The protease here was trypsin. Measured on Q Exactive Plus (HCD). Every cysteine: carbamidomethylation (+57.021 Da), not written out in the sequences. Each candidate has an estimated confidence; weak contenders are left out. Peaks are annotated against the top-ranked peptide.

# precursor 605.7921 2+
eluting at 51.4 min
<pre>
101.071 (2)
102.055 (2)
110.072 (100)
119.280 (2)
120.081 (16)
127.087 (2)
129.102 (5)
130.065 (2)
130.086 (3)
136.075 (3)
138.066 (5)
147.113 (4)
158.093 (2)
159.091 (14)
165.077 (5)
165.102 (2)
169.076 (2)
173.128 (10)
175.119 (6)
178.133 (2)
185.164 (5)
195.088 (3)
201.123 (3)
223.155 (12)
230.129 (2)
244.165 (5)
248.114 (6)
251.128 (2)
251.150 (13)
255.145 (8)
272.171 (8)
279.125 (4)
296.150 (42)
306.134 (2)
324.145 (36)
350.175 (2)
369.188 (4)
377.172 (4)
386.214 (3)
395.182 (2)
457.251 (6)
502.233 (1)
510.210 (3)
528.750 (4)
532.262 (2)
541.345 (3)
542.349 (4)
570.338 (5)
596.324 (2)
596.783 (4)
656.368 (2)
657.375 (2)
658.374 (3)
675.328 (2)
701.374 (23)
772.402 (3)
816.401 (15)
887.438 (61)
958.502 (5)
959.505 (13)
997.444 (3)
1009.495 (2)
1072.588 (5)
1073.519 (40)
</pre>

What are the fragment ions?
y1 +R 175.119, y2 +P 272.171, y3 +N 386.214, y4 +A 457.251, y5 +L 570.338, y6 +M 701.374, y7 +D 816.401, y8 +A 887.438, y9 +W 1073.519, b2 +HW 324.145, b3 +A 395.182, b4 +D 510.210, y1-NH3 158.093, y2-NH3 255.145, y3-NH3 369.188, y9-NH3^2+ 528.750, b2-H2O 306.134, b3-H2O 377.172, a2 296.150, precursor-H2O^2+ 596.783, imm(H) 110.072, imm(W) 159.091

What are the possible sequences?
HWADMLANPR (prob. 99%)

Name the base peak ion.
For m/z 110.072, the assignment is imm(H): the immonium ion of histidine.

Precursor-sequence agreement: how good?
Error -1.4 ppm vs. calculated m/z 605.7929.